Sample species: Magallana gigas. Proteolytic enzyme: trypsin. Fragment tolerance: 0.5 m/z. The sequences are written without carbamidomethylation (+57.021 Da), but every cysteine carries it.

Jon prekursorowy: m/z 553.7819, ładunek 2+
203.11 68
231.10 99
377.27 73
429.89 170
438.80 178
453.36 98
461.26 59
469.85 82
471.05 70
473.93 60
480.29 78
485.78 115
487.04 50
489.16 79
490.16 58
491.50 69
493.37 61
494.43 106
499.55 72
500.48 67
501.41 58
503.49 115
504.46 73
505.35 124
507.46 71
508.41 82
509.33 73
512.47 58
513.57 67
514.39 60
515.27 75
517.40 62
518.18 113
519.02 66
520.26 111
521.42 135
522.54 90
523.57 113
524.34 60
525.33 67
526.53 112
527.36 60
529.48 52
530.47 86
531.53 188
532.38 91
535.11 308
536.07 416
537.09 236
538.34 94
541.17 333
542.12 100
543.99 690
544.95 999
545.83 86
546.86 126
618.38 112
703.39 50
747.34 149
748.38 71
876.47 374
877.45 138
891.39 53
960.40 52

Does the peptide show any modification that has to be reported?
No, there is none to report.

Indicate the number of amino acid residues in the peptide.
Its length is 9 residues.

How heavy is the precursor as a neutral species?
1105.549 Da, from (m/z − 1.00728) × 2.

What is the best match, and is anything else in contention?
TEEEIKTEK
Chance of being right: 99%
Next best: none

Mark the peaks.
544.95 (precursor-H2O++), 876.47 (y7), 438.80 (y7++), 429.89 (y7-H2O++), 747.34 (y6), 877.45 (y7 13C), 505.35 (y4), 503.49 (y8++), 618.38 (y5), 494.43 (y8-H2O++), 231.10 (b2), 489.16 (b4), 377.27 (y3), 748.38 (y6 13C), 203.11 (a2), 461.26 (a4), 960.40 (b8)

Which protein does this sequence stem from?
AFG3-like protein 2 (CGI_10019392, K1PNC7), residues 797 to 805 (other genes whose proteins hold it: 3).

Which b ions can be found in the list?
b2, b4 and b8.

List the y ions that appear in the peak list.
y3, y4, y5, y6, y7 and y8.